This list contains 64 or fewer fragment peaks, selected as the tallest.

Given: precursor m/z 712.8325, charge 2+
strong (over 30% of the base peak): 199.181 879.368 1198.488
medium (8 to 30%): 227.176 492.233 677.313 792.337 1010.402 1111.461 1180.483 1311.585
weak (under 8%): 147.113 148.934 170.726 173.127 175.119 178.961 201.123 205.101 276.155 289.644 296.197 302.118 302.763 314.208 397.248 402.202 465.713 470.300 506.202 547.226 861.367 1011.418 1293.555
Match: ILSTMSDGQSEEK
Certainty: near certain
Matched intensity: 92%
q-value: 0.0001
Protein's organism: Trichoplusia ni
Observed mass: 1423.650 Da
Order not shown by the fragments: G8-Q9, S10-E11
Ions assigned:
| m/z | ion |
|---|---|
| 147.113 | y1 |
| 276.155 | y2 |
| 492.233 | y4 |
| 677.313 | y6 |
| 792.337 | y7 |
| 879.368 | y8 |
| 1010.402 | y9 |
| 1111.461 | y10 |
| 1198.488 | y11 |
| 1311.585 | y12 |
| 227.176 | b2 |
| 314.208 | b3 |
| 861.367 | y8-H2O |
| 547.226 | y10-H2O 2+ |
| 1180.483 | y11-H2O |
| 1293.555 | y12-H2O |
| 296.197 | b3-H2O |
| 397.248 | b4-H2O |
| 199.181 | a2 |
| 173.127 | int LS-CO |
| 201.123 | int LS |

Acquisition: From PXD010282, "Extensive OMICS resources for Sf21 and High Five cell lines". The study's record names Spodoptera frugiperda and Trichoplusia ni. Experimental condition: strain: High Five; material: cells; extract: tryptic peptides, high pH reversed-phase prefractionated; method: MaxQuant Andromeda peak list, HCD FTMS. enzyme=trypsin. Peaks come from MaxQuant's processed lists, in which most multiply charged fragments are given as 1+.